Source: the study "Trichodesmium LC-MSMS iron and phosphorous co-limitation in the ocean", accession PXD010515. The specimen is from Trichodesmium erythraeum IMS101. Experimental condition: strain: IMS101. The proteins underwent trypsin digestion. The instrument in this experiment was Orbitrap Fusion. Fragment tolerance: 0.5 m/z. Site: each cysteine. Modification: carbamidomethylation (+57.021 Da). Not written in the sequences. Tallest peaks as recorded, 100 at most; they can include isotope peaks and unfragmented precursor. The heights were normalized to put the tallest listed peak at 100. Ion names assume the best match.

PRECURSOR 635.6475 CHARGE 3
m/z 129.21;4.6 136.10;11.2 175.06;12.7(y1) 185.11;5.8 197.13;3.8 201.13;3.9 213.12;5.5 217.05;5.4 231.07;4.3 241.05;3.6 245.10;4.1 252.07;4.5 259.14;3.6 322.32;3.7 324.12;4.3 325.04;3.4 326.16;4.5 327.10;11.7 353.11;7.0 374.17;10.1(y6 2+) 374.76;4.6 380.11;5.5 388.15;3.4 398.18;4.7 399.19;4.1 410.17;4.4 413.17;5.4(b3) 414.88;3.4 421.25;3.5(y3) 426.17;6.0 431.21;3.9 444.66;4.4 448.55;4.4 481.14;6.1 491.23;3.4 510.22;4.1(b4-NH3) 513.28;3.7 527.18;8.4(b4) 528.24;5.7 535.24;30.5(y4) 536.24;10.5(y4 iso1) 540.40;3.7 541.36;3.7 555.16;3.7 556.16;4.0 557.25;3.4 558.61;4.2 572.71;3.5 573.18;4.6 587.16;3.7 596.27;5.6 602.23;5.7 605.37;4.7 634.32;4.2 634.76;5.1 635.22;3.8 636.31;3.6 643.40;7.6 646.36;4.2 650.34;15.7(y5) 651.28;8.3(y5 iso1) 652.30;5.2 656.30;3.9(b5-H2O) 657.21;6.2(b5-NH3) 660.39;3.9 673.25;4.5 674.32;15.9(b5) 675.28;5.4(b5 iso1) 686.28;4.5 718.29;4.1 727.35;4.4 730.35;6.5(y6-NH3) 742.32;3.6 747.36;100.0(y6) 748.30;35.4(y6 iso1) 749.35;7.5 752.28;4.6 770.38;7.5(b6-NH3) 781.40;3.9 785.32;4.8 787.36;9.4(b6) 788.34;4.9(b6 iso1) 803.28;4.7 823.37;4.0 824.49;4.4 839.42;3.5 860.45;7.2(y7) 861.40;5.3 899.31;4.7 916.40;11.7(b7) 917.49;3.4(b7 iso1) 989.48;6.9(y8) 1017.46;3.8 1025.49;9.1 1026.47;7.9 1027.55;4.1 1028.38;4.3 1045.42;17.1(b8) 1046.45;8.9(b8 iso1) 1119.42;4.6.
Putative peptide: FQHNFIEELPDNVFR, probability 99%
Formula: C88H125N23O25
Monoisotopic mass: 1903.9217 Da
Bonds covered: 11 of 14
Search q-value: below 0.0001
Source protein: Cobalamin synthesis protein, P47K (Tery_4617, Q10VY4)
Protein positions: 253-267
Observed mass: 1903.921 Da